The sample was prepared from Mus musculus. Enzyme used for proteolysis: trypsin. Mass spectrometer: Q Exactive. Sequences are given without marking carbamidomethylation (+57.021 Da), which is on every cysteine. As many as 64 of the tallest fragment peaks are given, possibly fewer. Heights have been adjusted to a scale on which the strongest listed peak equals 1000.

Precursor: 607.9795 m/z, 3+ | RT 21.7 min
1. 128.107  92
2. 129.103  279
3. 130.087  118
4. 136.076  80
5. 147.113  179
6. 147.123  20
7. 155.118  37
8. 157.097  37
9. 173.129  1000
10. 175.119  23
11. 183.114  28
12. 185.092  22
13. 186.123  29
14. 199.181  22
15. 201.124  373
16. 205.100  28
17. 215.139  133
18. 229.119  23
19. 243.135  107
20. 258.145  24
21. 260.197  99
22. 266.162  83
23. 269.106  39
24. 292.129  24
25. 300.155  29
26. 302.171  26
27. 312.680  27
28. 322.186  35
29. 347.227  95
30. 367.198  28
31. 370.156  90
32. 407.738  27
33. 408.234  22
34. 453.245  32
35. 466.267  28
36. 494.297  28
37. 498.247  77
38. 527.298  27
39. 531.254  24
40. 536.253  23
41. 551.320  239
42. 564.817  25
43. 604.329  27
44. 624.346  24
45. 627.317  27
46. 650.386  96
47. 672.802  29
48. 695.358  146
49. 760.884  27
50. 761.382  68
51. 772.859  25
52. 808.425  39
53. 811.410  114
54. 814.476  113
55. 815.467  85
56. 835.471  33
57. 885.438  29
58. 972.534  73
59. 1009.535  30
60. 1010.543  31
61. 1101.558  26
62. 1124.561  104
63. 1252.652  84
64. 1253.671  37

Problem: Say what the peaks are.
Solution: y1 147.113, y2 260.197, y3 347.227, y4 494.297, y5 551.320, y6 650.386, y8 835.471, y10 1009.535, y11 1124.561, y12 1252.652, y13²⁺ 695.358, y14²⁺ 760.884, y15²⁺ 811.410, b2 201.124, b3 302.171, y1-H2O 129.103, y1-NH3 130.087, y9-NH3²⁺ 453.245, b2-H2O 183.114, b15-H2O²⁺ 772.859, a2 173.129, internal VG 157.097, internal HK 266.162, internal MH 269.106, internal GFS 292.129, internal TMH 370.156, internal TMHK 498.247, y10 iso1 1010.543

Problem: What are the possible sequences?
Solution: {"TVTMHKDSSGQVGFSIK": 0.99}